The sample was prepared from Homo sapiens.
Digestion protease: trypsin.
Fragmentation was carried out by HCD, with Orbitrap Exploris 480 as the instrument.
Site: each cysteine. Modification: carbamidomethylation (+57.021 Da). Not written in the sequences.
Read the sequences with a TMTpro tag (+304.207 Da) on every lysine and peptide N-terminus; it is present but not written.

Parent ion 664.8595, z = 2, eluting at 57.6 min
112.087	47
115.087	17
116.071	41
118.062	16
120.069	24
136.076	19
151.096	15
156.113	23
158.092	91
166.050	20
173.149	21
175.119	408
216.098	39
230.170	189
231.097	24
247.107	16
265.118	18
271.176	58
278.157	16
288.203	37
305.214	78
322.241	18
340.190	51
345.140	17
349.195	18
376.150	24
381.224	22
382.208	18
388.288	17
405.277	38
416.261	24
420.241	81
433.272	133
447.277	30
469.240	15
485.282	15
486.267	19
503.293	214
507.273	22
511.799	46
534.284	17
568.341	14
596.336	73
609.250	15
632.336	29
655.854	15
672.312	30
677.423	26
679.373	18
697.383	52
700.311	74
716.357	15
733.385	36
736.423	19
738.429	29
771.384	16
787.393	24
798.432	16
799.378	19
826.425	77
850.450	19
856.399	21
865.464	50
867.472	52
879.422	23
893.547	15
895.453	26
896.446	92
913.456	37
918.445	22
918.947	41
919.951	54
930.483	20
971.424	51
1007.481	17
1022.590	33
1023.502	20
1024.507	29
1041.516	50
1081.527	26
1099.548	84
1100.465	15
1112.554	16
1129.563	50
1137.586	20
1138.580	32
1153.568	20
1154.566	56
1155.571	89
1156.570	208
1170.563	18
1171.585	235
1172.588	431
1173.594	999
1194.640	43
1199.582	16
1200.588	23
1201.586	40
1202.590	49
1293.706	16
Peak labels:
y1 +R: 175.12
y2 +L: 288.20
y3 +Q: 416.26
y4 +S: 503.29
y5 +E: 632.34
y6 +T: 733.39
y7 +Y: 896.45
b1 +Q: 433.27
b2 +Y: 596.34
b3 +T: 697.38
b4 +E: 826.43
b5 +S: 913.46
b6 +Q: 1041.52
y1-NH3: 158.09
y2-NH3: 271.18
y4-H2O: 485.28
y4-NH3: 486.27
y6-NH3: 716.36
y7-NH3: 879.42
b3-H2O: 679.37
b5-H2O: 895.45
b6-H2O: 1023.50
a1: 405.28
a2: 568.34
a4: 798.43
parent-H2O²⁺: 655.85
int ESQ: 345.14
imm R-NH3: 112.09
imm Y: 136.08
whole tag: 305.21
ID: QYTESQLR
Est. probability: 99%
Other contenders: nothing close
Elemental formula: C51[13C]7H94N14[15N]2O19 | Monoisotopic mass: 1327.7057 Da | Mass error: -0.9 ppm | Intensity explained: 31% | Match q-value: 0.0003 | Order taken from the database: none